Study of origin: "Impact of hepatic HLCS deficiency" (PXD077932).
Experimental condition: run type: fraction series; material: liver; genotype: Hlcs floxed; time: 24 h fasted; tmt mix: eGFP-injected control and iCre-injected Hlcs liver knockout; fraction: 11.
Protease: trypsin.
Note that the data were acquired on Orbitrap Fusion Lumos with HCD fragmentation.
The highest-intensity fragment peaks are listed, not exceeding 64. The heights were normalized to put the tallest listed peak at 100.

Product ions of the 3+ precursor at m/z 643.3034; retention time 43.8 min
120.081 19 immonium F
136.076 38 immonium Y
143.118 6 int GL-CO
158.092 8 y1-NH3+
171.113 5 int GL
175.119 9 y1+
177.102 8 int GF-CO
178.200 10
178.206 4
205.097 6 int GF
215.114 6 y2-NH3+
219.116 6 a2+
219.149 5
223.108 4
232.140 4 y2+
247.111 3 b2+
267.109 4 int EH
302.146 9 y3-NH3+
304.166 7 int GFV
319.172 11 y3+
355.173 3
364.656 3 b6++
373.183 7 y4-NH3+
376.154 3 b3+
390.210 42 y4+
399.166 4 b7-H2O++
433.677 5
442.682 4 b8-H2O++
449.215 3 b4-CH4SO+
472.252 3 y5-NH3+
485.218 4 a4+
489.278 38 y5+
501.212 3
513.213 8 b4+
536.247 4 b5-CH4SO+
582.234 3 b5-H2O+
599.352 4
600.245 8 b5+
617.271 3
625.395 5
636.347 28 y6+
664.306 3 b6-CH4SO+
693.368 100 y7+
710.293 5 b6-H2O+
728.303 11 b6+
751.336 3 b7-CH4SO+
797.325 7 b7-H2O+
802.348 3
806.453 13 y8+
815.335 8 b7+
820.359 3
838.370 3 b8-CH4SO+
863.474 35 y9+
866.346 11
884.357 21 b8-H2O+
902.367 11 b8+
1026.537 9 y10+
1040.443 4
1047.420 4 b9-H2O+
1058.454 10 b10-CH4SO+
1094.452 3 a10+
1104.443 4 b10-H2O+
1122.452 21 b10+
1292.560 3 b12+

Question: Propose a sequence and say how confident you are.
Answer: M[Oxidation]VEHSQSSYGLGFVASGR
Confidence: confident

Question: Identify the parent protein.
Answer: Acyl-coenzyme A synthetase ACSM5, mitochondrial (Acsm5, Q8BGA8), residues 238 to 255.

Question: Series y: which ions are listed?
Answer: y1, y2, y3, y4, y5, y6, y7, y8, y9 and y10.

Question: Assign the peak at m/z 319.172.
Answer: The signal at m/z 319.172 corresponds to y3+, namely the last 3 residues (SGR), charge 1+.